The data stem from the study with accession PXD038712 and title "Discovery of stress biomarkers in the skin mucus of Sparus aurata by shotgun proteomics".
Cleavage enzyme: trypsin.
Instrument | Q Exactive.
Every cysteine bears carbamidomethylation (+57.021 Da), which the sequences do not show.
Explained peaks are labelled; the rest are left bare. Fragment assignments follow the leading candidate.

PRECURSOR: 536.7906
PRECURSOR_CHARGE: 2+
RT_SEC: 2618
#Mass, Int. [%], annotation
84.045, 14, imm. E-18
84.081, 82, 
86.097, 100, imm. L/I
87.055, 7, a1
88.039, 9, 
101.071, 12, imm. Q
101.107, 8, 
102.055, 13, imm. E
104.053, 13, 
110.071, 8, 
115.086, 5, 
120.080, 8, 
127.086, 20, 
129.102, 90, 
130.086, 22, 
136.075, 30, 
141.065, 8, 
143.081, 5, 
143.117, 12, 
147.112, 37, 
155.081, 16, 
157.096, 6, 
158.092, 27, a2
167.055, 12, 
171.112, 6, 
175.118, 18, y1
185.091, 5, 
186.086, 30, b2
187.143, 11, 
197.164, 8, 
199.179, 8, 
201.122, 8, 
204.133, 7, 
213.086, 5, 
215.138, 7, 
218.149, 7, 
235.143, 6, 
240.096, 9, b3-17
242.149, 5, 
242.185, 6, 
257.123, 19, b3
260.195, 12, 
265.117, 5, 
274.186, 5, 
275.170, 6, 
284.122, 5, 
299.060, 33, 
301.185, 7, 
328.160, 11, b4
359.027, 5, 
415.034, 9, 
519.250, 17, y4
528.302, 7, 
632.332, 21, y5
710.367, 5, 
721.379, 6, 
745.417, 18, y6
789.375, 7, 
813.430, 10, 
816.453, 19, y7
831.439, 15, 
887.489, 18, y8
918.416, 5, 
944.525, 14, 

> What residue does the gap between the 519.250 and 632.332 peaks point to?
Gap: 113.082 | Match: leucine or isoleucine (L/I) | Residue mass: 113.084

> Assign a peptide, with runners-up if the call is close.
NAAALLSQER
P(correct): 0.99
Other contenders: none
Probable second peptide in the scan: GPEMDIEGPK [z=2] - y1 147.112, b2 155.081, b3 284.122, y3 301.185, y7 789.375, y8 918.416